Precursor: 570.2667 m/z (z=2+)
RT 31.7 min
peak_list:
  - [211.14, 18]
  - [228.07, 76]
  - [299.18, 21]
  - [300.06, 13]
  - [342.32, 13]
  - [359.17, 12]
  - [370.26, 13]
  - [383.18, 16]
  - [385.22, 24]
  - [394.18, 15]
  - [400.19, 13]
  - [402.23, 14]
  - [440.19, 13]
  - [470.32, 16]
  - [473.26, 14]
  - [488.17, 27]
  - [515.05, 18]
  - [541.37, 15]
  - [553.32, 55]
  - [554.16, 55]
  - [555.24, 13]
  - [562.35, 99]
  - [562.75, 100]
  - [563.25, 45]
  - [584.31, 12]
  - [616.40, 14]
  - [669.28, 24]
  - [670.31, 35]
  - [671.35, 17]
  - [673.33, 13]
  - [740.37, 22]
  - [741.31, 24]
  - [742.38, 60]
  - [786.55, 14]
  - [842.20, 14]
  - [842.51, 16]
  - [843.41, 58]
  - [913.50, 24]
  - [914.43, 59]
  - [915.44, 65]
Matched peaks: 211.14: b_2-NH3, 228.07: b_2, 299.18: b_3, 383.18: b_4-NH3, 400.19: b_4, 669.28: y_5, 673.33: a_7, 740.37: y_6
Proposed peptides:
- INATADDTYR (confidence 99%)
Modifications: none
Elemental formula: C47H74N14O19
Calculated monoisotopic mass: 1138.5255 Da
Error: -5.8 ppm
Matched intensity: 17%
Protein match: Aconitate hydratase B (AB1Y20_016560, A0AB34IB11)
Residues: 858-867
Measured neutral mass: 1138.519 Da

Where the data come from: Organism: Prymnesium parvum. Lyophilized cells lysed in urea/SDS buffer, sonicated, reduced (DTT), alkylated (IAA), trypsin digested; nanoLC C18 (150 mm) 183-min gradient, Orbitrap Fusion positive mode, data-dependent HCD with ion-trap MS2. Conditions of this sample: strain: 12B1; material: lyophilized cell pellet; extract: tryptic peptides (urea/SDS lysate). Digestion of the proteins employed trypsin. Setup: Orbitrap Fusion, CID. Fragment m/z values are accurate only to about 0.5.